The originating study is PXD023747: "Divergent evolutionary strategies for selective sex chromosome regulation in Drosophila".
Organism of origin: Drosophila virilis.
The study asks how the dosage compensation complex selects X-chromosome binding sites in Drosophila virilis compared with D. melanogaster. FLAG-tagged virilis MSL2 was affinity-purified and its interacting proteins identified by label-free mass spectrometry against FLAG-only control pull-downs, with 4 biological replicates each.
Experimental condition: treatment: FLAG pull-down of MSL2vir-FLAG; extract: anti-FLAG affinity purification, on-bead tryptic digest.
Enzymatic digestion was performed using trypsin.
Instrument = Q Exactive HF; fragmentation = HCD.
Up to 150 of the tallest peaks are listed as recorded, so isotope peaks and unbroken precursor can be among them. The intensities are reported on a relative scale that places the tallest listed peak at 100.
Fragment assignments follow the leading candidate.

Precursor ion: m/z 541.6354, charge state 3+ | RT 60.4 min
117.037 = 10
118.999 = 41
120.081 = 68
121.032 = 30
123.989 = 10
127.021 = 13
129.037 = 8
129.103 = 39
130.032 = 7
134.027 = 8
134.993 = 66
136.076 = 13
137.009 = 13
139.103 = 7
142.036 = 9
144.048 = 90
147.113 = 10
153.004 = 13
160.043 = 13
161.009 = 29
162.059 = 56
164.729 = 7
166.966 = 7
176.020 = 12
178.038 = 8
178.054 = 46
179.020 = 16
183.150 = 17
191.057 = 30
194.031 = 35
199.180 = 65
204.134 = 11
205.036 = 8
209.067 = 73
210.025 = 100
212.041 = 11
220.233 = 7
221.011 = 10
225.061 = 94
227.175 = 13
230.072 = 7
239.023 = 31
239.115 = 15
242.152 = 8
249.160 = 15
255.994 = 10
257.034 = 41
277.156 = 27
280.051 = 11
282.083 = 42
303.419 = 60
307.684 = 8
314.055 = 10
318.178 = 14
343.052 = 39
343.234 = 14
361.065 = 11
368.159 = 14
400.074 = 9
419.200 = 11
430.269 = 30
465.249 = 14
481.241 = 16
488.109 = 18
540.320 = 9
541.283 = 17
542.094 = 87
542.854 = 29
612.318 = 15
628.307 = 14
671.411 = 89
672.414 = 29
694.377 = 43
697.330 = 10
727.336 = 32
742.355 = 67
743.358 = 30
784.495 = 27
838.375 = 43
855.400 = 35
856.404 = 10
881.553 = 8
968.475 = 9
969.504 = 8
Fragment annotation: immonium F (120.08); y(1)-H2O (129.10); y(1) (147.11); b(2) (239.12); y(3) (343.23); b(3) (368.16); y(4) (430.27); b(4) (481.24); b(5) (628.31); y(6) (671.41); y(6) iso1 (672.41); b(6) (742.36); b(6) iso1 (743.36); y(7) (784.50); y(8) (881.55)
Plausible peptides:
#1 THELFNPLLQSPVK	near certain
Calculated mass: 1621.8828 Da; Mass error: +1.0 ppm; Matched intensity: 21%; Bond coverage: 10 of 13; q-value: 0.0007; Protein match: Uncharacterized protein (Dvir\GJ21068, B4LN73); Residues: 454-467; Species: Drosophila virilis; Measured neutral mass: 1621.884 Da; Residues whose order the peaks leave open: T1-H2, L9-Q10, P12-V13
Probable second peptide in the scan: LLQDFFNGK/2 at m/z 541.29, with y(2) (204.13); b(2) (227.18); y(3) (318.18); y(4) (465.25); y(5) (612.32); y(7) (855.40)